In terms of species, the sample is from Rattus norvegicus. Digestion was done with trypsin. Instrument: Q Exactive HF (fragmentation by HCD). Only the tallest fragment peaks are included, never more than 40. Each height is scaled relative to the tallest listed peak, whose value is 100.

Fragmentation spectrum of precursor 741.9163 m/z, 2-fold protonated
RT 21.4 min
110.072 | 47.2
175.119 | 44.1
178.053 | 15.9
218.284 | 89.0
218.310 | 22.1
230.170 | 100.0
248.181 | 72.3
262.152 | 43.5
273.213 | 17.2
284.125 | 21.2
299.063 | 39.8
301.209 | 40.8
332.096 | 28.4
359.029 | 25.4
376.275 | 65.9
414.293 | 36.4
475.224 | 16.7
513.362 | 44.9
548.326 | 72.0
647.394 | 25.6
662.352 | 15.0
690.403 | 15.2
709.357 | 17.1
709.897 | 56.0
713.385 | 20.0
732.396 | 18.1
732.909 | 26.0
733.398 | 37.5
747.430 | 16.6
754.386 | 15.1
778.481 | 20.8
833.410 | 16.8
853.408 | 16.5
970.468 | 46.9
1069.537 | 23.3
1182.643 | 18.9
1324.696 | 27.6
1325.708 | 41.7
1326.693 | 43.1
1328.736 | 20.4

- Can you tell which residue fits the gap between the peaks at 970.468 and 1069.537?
  Here the gap is 99.069, a match for valine (V) with its residue mass of 99.068.

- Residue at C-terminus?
  Arginine, i.e. R.

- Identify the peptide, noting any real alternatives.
  (+229.16)-ALVHQLSNESR - 0.99

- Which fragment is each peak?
  230.170 intact tag | 110.072 Imm-H | 970.468 y8 | 513.362 b3 | 175.119 y1 | 262.152 y2 | 301.209 b1 | 733.398 precursor-NH3 2+ | 414.293 b2 | 732.909 precursor-H2O 2+ | 1069.537 y9 | 778.481 b5 | 273.213 a1 | 833.410 y7